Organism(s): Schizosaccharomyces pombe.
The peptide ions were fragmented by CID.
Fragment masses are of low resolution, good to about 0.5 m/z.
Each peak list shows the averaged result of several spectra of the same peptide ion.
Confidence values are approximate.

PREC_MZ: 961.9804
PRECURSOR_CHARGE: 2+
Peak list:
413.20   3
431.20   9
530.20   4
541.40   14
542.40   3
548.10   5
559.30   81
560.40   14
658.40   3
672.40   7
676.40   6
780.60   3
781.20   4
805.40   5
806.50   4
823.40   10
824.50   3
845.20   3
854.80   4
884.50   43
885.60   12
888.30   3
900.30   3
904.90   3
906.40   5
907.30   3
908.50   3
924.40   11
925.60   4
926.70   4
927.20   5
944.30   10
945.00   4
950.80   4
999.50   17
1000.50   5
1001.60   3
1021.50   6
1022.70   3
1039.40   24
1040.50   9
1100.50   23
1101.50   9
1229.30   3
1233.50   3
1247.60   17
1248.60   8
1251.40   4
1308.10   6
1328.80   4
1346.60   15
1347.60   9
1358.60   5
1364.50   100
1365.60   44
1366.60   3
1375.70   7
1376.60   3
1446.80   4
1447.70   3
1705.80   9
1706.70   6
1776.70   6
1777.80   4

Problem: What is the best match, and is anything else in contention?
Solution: SFELAQFTDPDLPPFAK [99%]

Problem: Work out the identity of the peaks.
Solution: 530.20 b5-H2O+; 541.40 y5-H2O+; 542.40 y5-H2O+ 13C; 559.30 y5+; 560.40 y5+ 13C; 658.40 b6-H2O+; 672.40 y6+; 676.40 b6+; 780.60 y14++; 805.40 b7-H2O+; 823.40 b7+; 824.50 b7+ 13C; 884.50 y8+; 885.60 y8+ 13C; 906.40 b8-H2O+; 907.30 b8-H2O+ 13C; 924.40 b8+; 925.60 b8+ 13C; 999.50 y9+; 1000.50 y9+ 13C; 1021.50 b9-H2O+; 1039.40 b9+; 1040.50 b9+ 13C; 1100.50 y10+; 1101.50 y10+ 13C; 1233.50 b11-H2O+; 1247.60 y11+; 1248.60 y11+ 13C; 1251.40 b11+; 1346.60 b12-H2O+; 1358.60 y12-NH3+; 1364.50 b12+; 1365.60 b12+ 13C; 1375.70 y12+; 1376.60 y12+ 13C; 1446.80 y13+; 1447.70 y13+ 13C; 1705.80 b15+; 1706.70 b15+ 13C; 1776.70 b16+; 1777.80 b16+ 13C

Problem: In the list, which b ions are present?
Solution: b6, b7, b8, b9, b11, b12, b15 and b16.